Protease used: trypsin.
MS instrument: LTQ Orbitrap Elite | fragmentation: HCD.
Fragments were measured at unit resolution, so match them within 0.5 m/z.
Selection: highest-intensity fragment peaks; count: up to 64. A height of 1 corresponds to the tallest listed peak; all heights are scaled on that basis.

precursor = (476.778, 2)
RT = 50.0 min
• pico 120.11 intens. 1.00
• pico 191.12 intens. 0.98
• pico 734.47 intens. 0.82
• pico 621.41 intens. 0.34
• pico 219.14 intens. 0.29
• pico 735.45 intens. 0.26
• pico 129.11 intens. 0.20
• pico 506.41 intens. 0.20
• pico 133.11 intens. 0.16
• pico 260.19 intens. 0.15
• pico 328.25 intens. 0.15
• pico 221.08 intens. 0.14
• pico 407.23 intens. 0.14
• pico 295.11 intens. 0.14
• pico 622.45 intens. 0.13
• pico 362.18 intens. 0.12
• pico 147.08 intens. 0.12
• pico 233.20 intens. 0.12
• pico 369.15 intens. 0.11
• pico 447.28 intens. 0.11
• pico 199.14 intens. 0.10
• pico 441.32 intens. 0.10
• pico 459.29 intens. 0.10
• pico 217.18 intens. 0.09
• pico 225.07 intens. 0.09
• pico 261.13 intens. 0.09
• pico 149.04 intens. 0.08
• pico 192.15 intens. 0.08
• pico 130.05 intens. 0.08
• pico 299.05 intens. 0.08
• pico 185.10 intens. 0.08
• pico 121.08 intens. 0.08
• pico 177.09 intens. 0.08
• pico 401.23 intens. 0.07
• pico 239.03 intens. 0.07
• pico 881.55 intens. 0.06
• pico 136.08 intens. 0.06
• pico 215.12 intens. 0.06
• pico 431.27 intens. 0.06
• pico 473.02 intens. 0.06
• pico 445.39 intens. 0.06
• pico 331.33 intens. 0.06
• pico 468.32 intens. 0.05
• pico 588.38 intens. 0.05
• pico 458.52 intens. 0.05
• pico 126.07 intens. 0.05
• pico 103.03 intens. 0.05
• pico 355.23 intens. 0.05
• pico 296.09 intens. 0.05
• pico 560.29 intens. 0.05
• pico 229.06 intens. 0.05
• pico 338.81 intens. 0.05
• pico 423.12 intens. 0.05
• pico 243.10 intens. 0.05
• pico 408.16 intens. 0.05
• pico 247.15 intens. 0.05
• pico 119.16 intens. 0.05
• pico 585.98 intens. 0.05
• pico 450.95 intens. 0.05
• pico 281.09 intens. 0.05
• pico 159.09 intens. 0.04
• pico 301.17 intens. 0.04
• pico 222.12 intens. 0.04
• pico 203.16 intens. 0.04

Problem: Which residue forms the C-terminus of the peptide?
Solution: Lysine, i.e. K.

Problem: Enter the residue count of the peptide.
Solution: It contains 8 residues.

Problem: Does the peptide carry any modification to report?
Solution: No.

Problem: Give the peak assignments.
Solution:
y1 +K	147.08
y2 +I	260.19
y3 +F	407.23
y4 +V	506.41
y5 +D	621.41
y6 +L	734.47
y7 +F	881.55
y7++	441.32
b2 +AF	219.14
b4 +LD	447.28
y1-H2O	129.11
y2-NH3	243.10
a2	191.12
immonium F	120.11
y3 M+1	408.16
y5 M+1	622.45
y6 M+1	735.45

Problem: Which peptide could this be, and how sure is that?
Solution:
1. AFLDVFIK (0.99)

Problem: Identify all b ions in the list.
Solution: b2 and b4.

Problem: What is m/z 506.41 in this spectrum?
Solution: The signal at m/z 506.41 is annotated y4: the last 4 residues (VFIK), charge 1+.

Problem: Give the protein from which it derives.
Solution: DUF2089 domain-containing protein (Ccel_0253, B8I560, Ruminiclostridium cellulolyticum), residues 48 to 55.